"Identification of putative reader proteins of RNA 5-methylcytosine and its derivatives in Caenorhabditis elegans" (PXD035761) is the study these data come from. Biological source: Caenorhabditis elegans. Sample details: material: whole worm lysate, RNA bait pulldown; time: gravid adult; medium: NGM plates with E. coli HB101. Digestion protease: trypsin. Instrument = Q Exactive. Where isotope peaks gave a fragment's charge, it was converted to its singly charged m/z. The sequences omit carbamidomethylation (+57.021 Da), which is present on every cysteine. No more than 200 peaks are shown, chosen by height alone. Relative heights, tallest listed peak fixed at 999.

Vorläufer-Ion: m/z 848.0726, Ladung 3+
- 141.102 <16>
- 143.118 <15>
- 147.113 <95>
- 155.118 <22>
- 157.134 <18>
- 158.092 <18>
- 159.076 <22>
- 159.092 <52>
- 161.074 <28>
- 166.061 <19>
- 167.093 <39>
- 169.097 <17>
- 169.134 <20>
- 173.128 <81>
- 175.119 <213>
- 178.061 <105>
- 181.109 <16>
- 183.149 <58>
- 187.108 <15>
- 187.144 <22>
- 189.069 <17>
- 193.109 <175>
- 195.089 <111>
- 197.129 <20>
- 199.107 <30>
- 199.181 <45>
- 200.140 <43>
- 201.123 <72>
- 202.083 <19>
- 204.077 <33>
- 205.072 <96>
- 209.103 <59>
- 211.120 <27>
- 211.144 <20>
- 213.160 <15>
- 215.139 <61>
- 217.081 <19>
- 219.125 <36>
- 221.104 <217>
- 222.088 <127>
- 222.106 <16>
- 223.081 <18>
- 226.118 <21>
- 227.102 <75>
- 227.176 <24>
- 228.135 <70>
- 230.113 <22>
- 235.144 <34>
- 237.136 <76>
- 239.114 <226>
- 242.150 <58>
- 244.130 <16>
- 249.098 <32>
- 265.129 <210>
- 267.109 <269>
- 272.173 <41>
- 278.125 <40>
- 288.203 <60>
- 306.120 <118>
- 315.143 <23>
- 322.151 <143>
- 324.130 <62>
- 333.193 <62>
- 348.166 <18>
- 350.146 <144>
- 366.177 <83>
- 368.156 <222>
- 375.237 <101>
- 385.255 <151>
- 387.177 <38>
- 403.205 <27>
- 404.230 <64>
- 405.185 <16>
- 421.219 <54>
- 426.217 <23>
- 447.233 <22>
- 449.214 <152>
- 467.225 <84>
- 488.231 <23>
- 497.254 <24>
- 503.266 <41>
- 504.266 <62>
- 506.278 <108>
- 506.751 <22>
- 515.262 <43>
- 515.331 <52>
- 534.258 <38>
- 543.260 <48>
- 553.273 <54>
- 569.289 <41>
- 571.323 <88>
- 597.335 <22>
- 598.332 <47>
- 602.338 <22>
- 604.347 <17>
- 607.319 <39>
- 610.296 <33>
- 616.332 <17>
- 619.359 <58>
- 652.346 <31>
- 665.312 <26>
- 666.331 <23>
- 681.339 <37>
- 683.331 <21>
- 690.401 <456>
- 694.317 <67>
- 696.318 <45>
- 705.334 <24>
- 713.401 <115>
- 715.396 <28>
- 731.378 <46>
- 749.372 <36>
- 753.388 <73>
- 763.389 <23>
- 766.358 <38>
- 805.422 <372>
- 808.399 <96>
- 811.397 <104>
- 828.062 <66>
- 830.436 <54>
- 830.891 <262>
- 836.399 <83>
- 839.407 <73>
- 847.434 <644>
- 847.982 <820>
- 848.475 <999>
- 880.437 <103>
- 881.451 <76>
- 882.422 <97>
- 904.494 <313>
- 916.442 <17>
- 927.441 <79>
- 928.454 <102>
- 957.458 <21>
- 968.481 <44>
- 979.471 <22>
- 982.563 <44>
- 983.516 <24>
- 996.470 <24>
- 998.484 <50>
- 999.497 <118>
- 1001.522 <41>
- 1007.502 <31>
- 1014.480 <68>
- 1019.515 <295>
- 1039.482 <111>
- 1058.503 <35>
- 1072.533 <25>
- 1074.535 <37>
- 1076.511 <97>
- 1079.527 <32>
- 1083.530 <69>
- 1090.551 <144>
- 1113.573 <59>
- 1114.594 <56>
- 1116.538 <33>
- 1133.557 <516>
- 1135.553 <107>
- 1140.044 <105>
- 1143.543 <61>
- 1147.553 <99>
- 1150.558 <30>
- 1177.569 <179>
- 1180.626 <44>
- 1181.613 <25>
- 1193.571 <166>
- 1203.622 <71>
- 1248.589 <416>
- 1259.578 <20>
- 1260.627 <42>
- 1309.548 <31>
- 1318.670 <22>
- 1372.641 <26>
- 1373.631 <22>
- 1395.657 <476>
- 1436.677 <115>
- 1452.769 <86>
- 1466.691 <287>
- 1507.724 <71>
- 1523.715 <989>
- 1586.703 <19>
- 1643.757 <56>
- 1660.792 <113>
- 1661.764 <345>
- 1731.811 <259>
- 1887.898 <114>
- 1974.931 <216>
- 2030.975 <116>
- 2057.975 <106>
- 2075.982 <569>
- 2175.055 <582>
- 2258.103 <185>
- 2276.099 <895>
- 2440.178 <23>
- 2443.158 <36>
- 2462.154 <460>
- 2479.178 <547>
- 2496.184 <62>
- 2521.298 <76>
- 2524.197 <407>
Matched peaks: 158.092: y1-NH3 | 167.093: internal HG-CO | 173.128: internal VT-CO | 175.119: y1 | 181.109: internal AH-CO | 195.089: internal HG | 201.123: internal VT | 209.103: internal AH | 211.120: a2 | 221.104: b2-H2O | 222.106: b2-H2O isotope | 226.118: internal SGV-H2O | 228.135: internal GVA | 239.114: b2 | 244.130: internal SGV | 249.098: internal HT(fo)-H2O | 267.109: internal HT(fo) | 288.203: y2 | 348.166: internal HT(fo)V-H2O | 350.146: b3-H2O | 366.177: internal HT(fo)V | 368.156: b3 | 375.237: y3 | 449.214: b4-H2O | 467.225: b4 | 506.278: y4 | 602.338: y5-NH3 | 619.359: y5 | 690.401: y6 | 694.317: b7-H2O | 696.318: b14-H2O++ | 705.334: b14++ | 805.422: y7 | 811.397: b8 | 830.891: y15++ | 882.422: b9 | 904.494: y8 | 1019.515: y9 | 1058.503: b11-H2O | 1076.511: b11 | 1079.527: y21-NH3++ | 1116.538: y10-NH3 | 1133.557: y10 | 1143.543: y22-H2O++ | 1147.553: b12 | 1248.589: y11 | 1395.657: y12 | 1466.691: y13 | 1643.757: y15-NH3 | 1660.792: y15 | 1731.811: y16 | 1887.898: y18 | 1974.931: y19 | 2057.975: y20-H2O | 2075.982: y20 | 2175.055: y21
Shortlist:
- THT(fo)VTSGVAHGAFDNDVDALMSLR (high, 85%)
Mods: formylation on T3; Error: +1.6 ppm; Explained intensity: 39%; Precursor neutral mass: 2541.196 Da